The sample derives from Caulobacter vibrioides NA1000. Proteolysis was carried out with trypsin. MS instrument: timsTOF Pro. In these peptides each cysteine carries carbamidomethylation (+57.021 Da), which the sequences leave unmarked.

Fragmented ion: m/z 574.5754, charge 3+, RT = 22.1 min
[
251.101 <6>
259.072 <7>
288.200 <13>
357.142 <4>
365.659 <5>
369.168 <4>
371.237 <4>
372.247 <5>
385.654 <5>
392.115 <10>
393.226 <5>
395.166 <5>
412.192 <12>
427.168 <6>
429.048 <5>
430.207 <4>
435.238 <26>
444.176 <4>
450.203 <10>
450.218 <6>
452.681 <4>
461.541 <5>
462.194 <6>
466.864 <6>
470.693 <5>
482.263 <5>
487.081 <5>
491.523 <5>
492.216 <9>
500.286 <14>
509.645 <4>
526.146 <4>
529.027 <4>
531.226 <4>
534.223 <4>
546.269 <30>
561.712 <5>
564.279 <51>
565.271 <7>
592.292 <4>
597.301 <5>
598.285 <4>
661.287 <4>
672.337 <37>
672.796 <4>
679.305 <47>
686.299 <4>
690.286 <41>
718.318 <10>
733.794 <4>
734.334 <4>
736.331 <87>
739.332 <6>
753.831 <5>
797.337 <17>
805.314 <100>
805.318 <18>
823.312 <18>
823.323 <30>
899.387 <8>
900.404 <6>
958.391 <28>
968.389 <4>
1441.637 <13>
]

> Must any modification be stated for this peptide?
Yes, specifically oxidation on M12.

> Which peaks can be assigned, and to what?
288.200 = y(2) +LR, 435.238 = y(3) +M(ox), 564.279 = y(4) +E, 679.305 = y(5) +D, 736.331 = y(6) +G, 899.387 = y(7) +Y, 450.203 = y(7)²⁺, 430.207 = b(4), 823.323 = b(7) +YDD, 371.237 = y(3)-CH4SO, 500.286 = y(4)-CH4SO, 546.269 = y(4)-H2O, 661.287 = y(5)-H2O, 718.318 = y(6)-H2O, 1441.637 = y(12)-CH4SO, 412.192 = b(4)-H2O, 690.286 = b(6)-H2O, 805.314 = b(7)-H2O, 968.389 = b(8)-H2O, 392.115 = internal DEM(ox), 492.216 = internal GRYD

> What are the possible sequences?
ESGRYDDYGDEM(ox)LR (99%)